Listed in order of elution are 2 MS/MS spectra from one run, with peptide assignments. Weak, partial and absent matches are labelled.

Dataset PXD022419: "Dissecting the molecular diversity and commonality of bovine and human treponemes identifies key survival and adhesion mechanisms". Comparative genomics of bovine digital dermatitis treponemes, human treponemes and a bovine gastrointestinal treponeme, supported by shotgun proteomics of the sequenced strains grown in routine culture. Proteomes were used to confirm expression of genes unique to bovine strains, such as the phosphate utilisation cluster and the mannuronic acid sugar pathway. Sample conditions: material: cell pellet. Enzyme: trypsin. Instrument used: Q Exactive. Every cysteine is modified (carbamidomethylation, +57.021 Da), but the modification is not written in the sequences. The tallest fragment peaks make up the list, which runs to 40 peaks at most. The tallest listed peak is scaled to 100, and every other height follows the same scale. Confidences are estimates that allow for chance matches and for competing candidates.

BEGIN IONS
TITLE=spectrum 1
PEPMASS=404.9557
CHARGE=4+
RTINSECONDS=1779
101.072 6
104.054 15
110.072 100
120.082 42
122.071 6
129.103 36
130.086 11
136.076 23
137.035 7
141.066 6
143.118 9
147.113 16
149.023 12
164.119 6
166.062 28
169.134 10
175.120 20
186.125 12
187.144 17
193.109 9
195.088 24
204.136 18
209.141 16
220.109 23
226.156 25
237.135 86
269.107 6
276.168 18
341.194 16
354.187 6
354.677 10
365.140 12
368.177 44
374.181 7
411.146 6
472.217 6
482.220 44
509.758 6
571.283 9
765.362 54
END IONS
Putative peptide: no confident match

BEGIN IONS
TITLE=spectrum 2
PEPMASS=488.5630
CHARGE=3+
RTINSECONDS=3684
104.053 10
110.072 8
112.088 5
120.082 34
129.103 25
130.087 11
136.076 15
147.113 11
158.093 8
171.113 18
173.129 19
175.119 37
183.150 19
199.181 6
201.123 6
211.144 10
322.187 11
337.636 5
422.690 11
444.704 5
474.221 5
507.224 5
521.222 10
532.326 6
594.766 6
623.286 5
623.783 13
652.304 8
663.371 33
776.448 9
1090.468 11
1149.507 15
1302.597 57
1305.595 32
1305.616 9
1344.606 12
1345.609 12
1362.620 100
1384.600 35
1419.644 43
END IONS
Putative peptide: unknown